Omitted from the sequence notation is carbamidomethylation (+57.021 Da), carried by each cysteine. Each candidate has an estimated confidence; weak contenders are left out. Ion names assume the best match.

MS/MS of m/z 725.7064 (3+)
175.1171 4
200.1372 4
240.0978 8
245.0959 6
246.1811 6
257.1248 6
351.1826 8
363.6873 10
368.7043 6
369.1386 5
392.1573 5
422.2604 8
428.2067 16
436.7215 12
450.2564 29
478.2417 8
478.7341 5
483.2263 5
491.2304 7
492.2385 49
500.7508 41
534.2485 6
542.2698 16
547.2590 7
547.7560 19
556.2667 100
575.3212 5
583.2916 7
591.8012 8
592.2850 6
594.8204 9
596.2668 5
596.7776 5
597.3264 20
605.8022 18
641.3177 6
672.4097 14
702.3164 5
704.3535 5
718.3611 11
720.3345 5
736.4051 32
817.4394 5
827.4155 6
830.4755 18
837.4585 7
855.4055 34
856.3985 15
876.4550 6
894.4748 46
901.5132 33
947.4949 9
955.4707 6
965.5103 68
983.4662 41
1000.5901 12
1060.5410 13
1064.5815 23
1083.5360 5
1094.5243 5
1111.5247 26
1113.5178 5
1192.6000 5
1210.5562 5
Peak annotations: 246.1811 y2 +VK, 736.4051 y6, 368.7043 y6(2+), 837.4585 y7 +T, 894.4748 y8 +G, 965.5103 y9 +A, 1064.5815 y10 +V, 351.1826 b3 +RGH, 450.2564 b4 +V, 597.3264 b5 +F, 363.6873 b6(2+) +E, 855.4055 b7 +E, 428.2067 b7(2+), 983.4662 b8 +Q, 492.2385 b8(2+), 1111.5247 b9 +Q, 556.2667 b9(2+), 605.8022 b10(2+) +V, 641.3177 b11(2+) +A, 672.4097 y6-CH4SO, 830.4755 y8-CH4SO, 876.4550 y8-H2O, 901.5132 y9-CH4SO, 947.4949 y9-H2O, 483.2263 b8-H2O(2+), 547.2590 b9-H2O(2+), 547.7560 b9-NH3(2+), 1192.6000 b10-H2O, 422.2604 a4, 827.4155 a7, 955.4707 a8, 1083.5360 a9, 245.0959 internal PM[Oxidation], 257.1248 internal QQ, 491.2304 internal PM[Oxidation]FV
Peptide: RGHVFEEQQVAGTPM[Oxidation]FVVK
ID confidence: 0.99
Other contenders: -
Modifications: oxidation on M15
Molecular formula: C97H151N27O28S
Theoretical neutral mass: 2174.0943 Da
Error: +1.4 ppm
Cleavages seen: 12 of 18
Source protein: Tr-type G domain-containing protein (A0A7M7G7I0)
Protein positions: 753-771
Protein's organism: Nasonia vitripennis
Neutral mass: 2174.097 Da

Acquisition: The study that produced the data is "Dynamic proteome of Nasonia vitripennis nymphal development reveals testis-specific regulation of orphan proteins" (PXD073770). Species sampled: Nasonia vitripennis. The enzyme used for digestion was trypsin. The mass spectrometer used for acquisition was Q Exactive HF.